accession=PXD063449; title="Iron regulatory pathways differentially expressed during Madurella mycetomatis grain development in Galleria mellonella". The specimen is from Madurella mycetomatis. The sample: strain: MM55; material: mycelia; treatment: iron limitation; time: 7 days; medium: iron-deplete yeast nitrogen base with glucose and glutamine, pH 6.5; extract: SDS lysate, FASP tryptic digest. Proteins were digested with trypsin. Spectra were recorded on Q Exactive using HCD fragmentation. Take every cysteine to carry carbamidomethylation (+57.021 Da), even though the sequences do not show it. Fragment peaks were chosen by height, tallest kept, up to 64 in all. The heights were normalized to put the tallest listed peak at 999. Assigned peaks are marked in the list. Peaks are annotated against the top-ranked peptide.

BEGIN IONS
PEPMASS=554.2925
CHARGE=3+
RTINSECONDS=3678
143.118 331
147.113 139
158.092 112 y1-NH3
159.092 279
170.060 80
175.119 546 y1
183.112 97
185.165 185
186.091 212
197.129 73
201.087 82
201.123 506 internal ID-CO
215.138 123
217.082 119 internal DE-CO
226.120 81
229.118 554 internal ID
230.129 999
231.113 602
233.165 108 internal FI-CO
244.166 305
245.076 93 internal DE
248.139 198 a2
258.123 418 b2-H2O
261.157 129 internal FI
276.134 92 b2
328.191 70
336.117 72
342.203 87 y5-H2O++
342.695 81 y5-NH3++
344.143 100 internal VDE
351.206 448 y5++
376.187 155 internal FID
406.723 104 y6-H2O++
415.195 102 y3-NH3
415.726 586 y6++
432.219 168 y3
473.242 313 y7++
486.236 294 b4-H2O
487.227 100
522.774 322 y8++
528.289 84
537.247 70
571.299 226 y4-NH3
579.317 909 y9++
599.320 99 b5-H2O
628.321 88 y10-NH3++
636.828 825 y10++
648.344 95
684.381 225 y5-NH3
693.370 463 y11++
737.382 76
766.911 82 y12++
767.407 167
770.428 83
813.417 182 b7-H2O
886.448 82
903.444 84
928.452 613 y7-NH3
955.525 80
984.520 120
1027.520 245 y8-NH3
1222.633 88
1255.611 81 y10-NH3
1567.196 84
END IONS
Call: QFIDLVDEIRQER
Assignment confidence: 99%
Mods: none; Elemental formula: C72H117N21O24; Error: -1.4 ppm